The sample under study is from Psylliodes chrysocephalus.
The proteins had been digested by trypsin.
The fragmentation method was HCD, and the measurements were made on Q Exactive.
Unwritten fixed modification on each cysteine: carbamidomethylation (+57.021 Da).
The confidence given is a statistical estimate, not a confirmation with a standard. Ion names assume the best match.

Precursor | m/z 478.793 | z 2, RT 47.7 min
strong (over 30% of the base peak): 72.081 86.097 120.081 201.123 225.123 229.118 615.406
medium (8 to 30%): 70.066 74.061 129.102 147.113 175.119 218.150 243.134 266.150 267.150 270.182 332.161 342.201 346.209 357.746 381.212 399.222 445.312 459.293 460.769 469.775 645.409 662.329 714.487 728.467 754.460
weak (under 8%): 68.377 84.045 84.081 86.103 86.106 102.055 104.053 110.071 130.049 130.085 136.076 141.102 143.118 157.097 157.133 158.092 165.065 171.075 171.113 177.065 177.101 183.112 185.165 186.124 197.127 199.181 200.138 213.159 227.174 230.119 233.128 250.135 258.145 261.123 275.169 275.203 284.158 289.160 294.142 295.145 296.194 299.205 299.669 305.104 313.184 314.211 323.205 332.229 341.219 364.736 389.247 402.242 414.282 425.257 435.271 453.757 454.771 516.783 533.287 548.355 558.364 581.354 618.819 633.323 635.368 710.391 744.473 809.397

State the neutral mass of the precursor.
955.571 Da = 2 × (m/z − 1.00728).

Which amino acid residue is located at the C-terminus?
Lysine, symbol K.

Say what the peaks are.
147.113 y1, 275.169 y2, 346.209 y3, 459.293 y4, 558.364 y5, 728.467 y7, 364.736 y7^2+, 229.118 b2, 342.201 b3, 399.222 b4, 129.102 y1-H2O, 130.085 y1-NH3, 258.145 y2-NH3, 381.212 b4-H2O, 201.123 a2, 314.211 a3, 270.182 int. IGV, 313.184 int. IAQ, 341.219 int. GVIA, 72.081 immonium V, 84.045 immonium Q-NH3, 84.081 immonium K-NH3, 86.097 immonium L/I

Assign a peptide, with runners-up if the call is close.
* DLIGVIAQK | near certain

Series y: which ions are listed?
y1, y2, y3, y4, y5 and y7.